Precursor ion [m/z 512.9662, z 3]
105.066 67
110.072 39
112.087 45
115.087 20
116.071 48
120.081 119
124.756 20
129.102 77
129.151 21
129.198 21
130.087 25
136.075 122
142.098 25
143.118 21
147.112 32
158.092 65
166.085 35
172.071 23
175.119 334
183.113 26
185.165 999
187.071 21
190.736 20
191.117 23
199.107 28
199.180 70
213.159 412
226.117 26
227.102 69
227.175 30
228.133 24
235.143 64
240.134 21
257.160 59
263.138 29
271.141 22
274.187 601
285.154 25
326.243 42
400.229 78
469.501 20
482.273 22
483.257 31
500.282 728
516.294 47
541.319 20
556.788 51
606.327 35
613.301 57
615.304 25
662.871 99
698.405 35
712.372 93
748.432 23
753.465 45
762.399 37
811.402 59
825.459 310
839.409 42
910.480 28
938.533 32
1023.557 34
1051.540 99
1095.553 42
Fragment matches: {"175.12": "y1 +R", "274.19": "y2 +V", "500.28": "y4 +PE", "615.30": "y5 +D", "556.79": "y10^2", "606.33": "y11^2 +V", "662.87": "y12^2 +L", "213.16": "b2 +VI", "326.24": "b3 +L", "158.09": "y1-17", "257.16": "y2-17", "482.27": "y4-18", "483.26": "y4-17", "811.40": "y7-17", "1095.55": "y10-17", "185.17": "a2", "172.07": "GN internal", "199.11": "PE-28 internal", "199.18": "IL-28 internal", "227.10": "PE internal", "227.18": "IL internal", "228.13": "NL internal", "271.14": "VGN internal", "285.15": "GNL internal", "112.09": "immonium R-17"}
Possible identities:
* VILVGNLGRDPEVR - 99%
Calculated mass: 1535.8784 Da
Intensity explained: 67%
Cleavages seen: 7 of 13
From protein: Single-stranded DNA-binding protein (ssb, P66847)
Precursor neutral mass: 1535.877 Da

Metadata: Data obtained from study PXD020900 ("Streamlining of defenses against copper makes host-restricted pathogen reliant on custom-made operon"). Organism(s): Bordetella bronchiseptica. Conditions of this sample: material: cells; medium: Stainer-Scholte medium. Peptides were produced with trypsin as the protease. Instrument = Q Exactive.